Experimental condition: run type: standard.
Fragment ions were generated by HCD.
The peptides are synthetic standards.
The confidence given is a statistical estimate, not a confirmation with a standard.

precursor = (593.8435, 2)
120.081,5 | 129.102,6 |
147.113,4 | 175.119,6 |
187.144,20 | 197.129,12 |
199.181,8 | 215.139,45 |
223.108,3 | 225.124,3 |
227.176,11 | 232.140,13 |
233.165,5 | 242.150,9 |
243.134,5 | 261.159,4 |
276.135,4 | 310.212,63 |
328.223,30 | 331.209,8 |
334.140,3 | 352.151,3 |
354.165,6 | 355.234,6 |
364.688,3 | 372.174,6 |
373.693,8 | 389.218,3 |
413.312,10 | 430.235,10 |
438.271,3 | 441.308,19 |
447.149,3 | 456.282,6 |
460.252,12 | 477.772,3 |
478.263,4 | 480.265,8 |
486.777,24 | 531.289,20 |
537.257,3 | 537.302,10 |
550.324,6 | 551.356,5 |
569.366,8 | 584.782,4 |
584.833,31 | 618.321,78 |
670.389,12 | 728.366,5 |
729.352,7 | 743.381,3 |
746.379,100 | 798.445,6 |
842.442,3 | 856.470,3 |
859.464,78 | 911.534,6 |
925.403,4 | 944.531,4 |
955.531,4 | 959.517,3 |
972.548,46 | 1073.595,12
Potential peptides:
- ITILQSAEVGR (confident, 99%)
Monoisotopic mass: 1185.6717 Da
Mass error: +0.6 ppm
Explained intensity: 85%
Neutral mass: 1185.672 Da
Order not fixed by the main ion series: none
Peaks accounted for:
746.379: y7+
859.464: y8+
618.321: y6+
310.212: b3-H2O+
972.548: y9+
215.139: b2+
584.833: parent-H2O++
328.223: b3+
486.777: y9++
187.144: a2+
531.289: y5+
441.308: b4+
232.140: y2+
1073.595: y10+
460.252: y4+
197.129: b2-H2O+
227.176: int(IL)
537.302: y10++
413.312: a4+
430.235: y8++
242.150: int(LQ)
331.209: y3+
569.366: b5+
199.181: int(IL-CO)
373.693: y7++
729.352: y7-NH3+
355.234: int(ILQ)
456.282: int(TILQ)
175.119: y1+
728.366: y7-H2O+
551.356: b5-H2O+
478.263: y9-NH3++
856.470: b8+
364.688: y7-H2O++
842.442: y8-NH3+
477.772: y9-H2O++